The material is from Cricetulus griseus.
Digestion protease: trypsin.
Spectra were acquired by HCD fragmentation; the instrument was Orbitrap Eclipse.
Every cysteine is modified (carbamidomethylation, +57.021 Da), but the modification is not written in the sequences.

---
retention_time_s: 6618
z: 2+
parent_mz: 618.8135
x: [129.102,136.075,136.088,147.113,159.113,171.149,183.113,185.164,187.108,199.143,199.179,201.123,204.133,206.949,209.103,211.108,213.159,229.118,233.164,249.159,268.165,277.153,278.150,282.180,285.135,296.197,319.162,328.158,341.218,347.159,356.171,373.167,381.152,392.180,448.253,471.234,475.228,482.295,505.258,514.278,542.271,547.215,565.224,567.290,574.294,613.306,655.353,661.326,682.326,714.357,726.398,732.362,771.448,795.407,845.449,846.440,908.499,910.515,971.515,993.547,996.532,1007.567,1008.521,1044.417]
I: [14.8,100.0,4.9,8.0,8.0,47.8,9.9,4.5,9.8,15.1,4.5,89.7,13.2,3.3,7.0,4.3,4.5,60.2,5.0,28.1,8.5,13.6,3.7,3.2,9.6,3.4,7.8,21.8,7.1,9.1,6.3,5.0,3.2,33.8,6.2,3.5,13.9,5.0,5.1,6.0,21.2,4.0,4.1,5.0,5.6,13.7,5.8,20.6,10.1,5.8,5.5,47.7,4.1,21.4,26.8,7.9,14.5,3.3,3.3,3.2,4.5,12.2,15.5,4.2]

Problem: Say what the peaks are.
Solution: 136.075 immonium Y, 159.113 int SV-CO, 187.108 int SV, 201.123 a2, 209.103 int HA, 211.108 b2-H2O, 229.118 b2, 249.159 int LY-CO, 277.153 int LY, 285.135 int FH, 328.158 y3, 356.171 int FHA, 392.180 b3, 471.234 int SVFH, 475.228 y4, 505.258 b4, 574.294 y5, 661.326 y6, 714.357 y7-H2O, 732.362 y7, 845.449 y8, 1008.521 y9

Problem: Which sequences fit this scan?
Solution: DLYLASVFHAT, probability 0.99

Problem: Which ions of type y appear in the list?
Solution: y3, y4, y5, y6, y7, y8 and y9.